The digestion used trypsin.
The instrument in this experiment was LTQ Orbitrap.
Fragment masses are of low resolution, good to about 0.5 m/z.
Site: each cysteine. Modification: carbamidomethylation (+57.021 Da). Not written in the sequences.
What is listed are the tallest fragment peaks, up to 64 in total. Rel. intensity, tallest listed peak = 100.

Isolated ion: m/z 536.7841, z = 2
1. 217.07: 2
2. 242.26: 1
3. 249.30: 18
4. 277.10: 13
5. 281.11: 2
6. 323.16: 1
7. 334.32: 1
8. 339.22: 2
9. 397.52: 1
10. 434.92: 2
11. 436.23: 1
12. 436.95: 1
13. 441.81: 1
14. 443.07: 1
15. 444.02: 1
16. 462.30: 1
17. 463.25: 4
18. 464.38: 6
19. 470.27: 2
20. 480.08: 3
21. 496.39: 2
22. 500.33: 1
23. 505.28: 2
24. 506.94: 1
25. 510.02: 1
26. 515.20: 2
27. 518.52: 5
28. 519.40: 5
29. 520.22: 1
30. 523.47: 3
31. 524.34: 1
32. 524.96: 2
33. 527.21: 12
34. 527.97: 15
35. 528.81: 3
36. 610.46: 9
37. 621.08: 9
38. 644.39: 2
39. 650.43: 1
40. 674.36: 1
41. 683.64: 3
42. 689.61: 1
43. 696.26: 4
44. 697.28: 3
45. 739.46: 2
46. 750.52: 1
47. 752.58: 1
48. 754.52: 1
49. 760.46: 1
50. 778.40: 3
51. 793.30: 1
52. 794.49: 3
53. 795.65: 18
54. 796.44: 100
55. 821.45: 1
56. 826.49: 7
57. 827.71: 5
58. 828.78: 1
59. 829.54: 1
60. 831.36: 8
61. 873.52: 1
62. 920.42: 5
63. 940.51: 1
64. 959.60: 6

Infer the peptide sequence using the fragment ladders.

The 2+ precursor at m/z 536.7841 corresponds to a neutral mass of 1071.554 Da.

y ions read from the C-terminal end; the starting point is water plus a proton (19.018):
y 523.47: +504.45 = an unread stretch
y 610.46: +86.99 = S
y 739.46: +129.00 = E
y 796.44: +56.98 = G
y 959.60: +163.16 = Y
Last y ion to whole peptide (MH+): 112.96 = L/I

Start at 1.007 (a proton) and follow the b series from the N-terminus:
b2 277.10: +276.09 = possibly E + F, or E + M(+15.99), or L/I + Y
b 463.25: +186.15 = possibly W, or A + D, or E + G, or S + V
b 621.08: +157.83 = possibly A + S, or G + T
b 920.42: +299.34 = possibly L/I + W
Going from the last b ion to the whole peptide (MH+ minus water): 134.13 = an unread stretch

From b 621.08, y 523.47 and the neutral mass: 70.98 = A

So far the sequence reads LYGESA{299.34}{134.13}, with masses in place of the unread parts. Read L as L or I.

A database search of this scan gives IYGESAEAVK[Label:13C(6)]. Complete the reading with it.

299.34: EAV, 299.148 by calculation
134.13: K[Label:13C(6)], 134.115 by calculation
The whole peptide comes to 1071.554 Da, against 1071.554 measured.

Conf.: 0.99
Explained peaks:
523.47: y5
610.46: y6
739.46: y7
796.44: y8
959.60: y9
277.10: b2
463.25: b4
621.08: b6
920.42: b9
778.40: y8-H2O
249.30: a2
527.97: p-H2O^2
524.34: y5 13C